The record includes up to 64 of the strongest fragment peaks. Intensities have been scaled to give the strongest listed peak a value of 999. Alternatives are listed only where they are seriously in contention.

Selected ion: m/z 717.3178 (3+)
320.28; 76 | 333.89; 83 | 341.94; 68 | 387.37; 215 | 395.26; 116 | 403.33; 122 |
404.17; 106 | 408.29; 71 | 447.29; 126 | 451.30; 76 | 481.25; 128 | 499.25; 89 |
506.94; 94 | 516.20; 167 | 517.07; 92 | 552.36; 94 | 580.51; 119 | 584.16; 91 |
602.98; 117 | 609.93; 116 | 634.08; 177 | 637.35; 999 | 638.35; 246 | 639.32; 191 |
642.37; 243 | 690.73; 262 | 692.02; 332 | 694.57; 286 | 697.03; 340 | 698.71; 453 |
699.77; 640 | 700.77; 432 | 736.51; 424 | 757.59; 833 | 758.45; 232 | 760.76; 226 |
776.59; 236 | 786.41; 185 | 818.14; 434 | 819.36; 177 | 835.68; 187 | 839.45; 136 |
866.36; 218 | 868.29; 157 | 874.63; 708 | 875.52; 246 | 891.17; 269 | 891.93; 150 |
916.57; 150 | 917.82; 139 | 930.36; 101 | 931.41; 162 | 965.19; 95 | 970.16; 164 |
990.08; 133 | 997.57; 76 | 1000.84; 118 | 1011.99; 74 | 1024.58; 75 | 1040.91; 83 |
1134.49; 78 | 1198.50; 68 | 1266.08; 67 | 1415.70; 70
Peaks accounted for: 736.51 [y6], 757.59 [y13 2+], 786.41 [y14 2+], 866.36 [y15 2+], 931.41 [y16 2+], 776.59 [b13 2+], 698.71 [b12-H2O 2+], 874.63 [b15-H2O 2+]
Peptide candidates:
1. C[Carbamidomethyl]EEC[Carbamidomethyl]GK[Carbamyl]AFNTSSHLTTHK, probability 35%
Neutral mass: 2148.932 Da

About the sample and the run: Organisms in this study: Homo sapiens and Mus musculus. The sample: method: CID, ion trap MS/MS peak list (MaxQuant). Digestion enzyme: trypsin. Fragment masses are of low resolution, good to about 0.5 m/z.